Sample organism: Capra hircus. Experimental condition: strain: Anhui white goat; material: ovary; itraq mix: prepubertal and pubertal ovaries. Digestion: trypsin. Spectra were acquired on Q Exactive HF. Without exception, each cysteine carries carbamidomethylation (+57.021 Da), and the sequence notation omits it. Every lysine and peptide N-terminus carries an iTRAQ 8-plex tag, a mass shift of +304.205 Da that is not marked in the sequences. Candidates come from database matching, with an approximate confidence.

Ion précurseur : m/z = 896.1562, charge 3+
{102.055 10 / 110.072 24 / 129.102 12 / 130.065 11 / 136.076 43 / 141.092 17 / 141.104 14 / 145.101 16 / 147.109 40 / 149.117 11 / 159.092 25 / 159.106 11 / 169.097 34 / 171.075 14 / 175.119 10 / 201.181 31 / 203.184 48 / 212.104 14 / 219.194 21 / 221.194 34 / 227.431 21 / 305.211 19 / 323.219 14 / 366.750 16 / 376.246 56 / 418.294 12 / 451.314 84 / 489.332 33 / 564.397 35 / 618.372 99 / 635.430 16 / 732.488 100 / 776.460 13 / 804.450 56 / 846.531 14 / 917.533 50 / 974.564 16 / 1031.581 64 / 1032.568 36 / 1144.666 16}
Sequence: ALEWLGGISSGGSTGYNPALK
Confidence in the match: 99%
Modified residues: only the fixed ones
Formula: C107[13C]14H192N30[15N]2O36
Precursor mass error: -4.5 ppm
Measured neutral mass: 2685.447 Da
Peak identities: imm(E) 102.055; imm(Y) 136.076; imm(W) 159.092; internal PA 169.097; internal NP 212.104; intact tag 305.211; y(4) 2+ 366.750; b(1) 376.246; y(1) 451.314; b(2) 489.332; y(2) 564.397; b(3) 618.372; y(3) 635.430; y(4) 732.488; a(4) 776.460; b(4) 804.450; y(5) 846.531; b(5) 917.533; b(6) 974.564; b(7) 1031.581; b(8) 1144.666